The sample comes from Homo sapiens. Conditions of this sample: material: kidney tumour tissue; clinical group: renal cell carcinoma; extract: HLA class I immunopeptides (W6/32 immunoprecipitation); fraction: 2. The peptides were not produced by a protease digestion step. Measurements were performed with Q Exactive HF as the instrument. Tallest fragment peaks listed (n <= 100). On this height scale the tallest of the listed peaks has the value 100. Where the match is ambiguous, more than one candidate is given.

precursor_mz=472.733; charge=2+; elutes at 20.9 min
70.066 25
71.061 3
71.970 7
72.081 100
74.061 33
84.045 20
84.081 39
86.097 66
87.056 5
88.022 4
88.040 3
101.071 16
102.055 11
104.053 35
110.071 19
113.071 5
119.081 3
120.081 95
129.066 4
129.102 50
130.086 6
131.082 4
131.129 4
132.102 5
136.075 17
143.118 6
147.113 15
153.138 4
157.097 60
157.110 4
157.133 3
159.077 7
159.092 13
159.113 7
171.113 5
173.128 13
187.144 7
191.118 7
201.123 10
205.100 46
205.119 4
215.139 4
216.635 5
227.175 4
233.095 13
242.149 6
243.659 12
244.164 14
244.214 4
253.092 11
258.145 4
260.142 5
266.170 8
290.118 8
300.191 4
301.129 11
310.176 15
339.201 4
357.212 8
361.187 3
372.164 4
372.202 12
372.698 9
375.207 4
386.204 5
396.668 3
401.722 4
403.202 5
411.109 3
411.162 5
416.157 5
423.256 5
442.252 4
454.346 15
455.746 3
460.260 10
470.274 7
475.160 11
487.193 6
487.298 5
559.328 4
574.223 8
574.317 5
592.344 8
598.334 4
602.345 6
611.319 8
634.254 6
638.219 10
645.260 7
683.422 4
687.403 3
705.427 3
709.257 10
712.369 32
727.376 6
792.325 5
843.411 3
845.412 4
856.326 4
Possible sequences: {"TMTGMLYK": "95%"}
Matched intensity: 33%
Bond coverage: 6 of 7
Order not shown by the fragments: G4-M5
Ions assigned:
86.10  immonium L/I
129.10  y1-H2O
205.10  a2
84.08  immonium K-NH3
104.05  immonium M
74.06  a1
712.37  y6
136.08  immonium Y
310.18  y2
147.11  y1
233.10  b2
290.12  int MTG
611.32  y5
130.09  y1-NH3
403.20  int TGML
423.26  y3
843.41  y7